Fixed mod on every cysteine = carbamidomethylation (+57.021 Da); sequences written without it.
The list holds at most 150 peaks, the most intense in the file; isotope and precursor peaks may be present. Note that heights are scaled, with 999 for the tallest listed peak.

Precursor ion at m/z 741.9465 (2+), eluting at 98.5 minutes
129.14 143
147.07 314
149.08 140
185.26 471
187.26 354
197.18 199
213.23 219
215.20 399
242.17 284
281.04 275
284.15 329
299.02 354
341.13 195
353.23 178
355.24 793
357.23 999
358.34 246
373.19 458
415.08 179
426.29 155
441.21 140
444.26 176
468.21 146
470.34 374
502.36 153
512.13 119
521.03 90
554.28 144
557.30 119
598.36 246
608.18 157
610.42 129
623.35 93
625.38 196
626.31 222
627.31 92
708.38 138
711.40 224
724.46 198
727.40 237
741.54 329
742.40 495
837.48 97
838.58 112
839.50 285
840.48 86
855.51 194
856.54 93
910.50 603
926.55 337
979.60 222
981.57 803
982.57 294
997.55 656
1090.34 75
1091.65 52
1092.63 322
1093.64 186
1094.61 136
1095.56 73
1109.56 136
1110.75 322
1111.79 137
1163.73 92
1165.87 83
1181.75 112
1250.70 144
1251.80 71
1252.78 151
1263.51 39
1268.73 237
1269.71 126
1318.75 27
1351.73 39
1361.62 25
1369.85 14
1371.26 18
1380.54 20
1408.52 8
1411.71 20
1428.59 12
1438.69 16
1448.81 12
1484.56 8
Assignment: unknown
Observed mass: 1481.878 Da

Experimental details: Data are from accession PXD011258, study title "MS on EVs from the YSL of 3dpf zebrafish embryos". The sample comes from Danio rerio. Sample details: material: extracellular vesicles. Proteolysis was carried out with trypsin. Run on LTQ Orbitrap, fragmented with HCD. Fragment tolerance: 0.5 m/z.